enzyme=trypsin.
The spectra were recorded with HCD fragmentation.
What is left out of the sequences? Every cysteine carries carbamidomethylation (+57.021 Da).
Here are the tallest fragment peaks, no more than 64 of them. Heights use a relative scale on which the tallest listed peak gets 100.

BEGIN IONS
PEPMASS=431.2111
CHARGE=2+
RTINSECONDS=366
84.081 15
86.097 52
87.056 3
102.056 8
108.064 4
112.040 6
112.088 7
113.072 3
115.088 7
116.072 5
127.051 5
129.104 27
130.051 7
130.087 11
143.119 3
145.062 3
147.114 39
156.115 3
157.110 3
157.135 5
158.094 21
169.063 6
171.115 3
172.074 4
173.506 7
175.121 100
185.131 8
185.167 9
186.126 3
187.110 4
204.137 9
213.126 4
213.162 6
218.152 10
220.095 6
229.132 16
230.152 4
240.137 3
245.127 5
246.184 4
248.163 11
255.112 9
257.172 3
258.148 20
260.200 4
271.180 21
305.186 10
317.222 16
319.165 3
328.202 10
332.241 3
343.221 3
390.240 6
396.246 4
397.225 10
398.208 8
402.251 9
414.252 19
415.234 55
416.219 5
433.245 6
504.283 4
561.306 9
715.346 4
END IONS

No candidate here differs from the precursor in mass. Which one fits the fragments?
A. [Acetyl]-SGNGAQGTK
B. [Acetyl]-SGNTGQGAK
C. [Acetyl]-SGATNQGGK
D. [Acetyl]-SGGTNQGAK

A

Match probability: 0.99
Matched peaks:
* 84.081 = imm K-NH3
* 87.056 = imm N
* 102.056 = a1+
* 129.104 = y1-H2O+
* 130.051 = b1+
* 130.087 = y1-NH3+
* 147.114 = y1+
* 169.063 = b2-H2O+
* 230.152 = y2-H2O+
* 248.163 = y2+
* 305.186 = y3+
* 415.234 = y4-H2O+
* 416.219 = y4-NH3+
* 433.245 = y4+
* 504.283 = y5+
* 561.306 = y6+
* 715.346 = y8-NH3+